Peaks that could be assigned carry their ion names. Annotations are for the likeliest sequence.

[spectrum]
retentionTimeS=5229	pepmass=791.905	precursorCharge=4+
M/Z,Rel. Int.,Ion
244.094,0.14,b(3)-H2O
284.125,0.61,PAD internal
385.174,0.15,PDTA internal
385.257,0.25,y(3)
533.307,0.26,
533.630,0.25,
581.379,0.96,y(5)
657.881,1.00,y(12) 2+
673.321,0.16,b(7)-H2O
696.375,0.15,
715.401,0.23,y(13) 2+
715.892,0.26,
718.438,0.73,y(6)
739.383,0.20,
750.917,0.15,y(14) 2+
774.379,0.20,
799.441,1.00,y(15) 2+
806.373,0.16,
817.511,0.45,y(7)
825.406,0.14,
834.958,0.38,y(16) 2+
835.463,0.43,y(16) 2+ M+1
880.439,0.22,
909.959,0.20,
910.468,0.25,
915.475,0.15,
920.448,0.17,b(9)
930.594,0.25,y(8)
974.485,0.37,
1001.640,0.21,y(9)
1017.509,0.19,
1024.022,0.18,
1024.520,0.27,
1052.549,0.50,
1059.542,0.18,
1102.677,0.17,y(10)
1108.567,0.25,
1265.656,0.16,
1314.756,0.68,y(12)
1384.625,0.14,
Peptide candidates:
#1 SSSSQTLTQFDSNIAPADPDTAIVHPVPIR | 0.90
Calculated mass: 3163.5786 Da
Protein match: RalBP1-associated Eps domain-containing protein 1 (REPS1, Q96D71)
Location: 428-457
Taxon: Homo sapiens
Measured neutral mass: 3163.591 Da
Residues the ladder does not order: S1-Q9, F10-I14, P19-D20, P26-V27, P28-R30

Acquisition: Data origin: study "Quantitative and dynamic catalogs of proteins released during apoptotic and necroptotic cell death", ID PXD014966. The sample was prepared from Homo sapiens. Experimental condition: time: 7 h; method: label-free. The digestion used trypsin. The fragmentation method was HCD.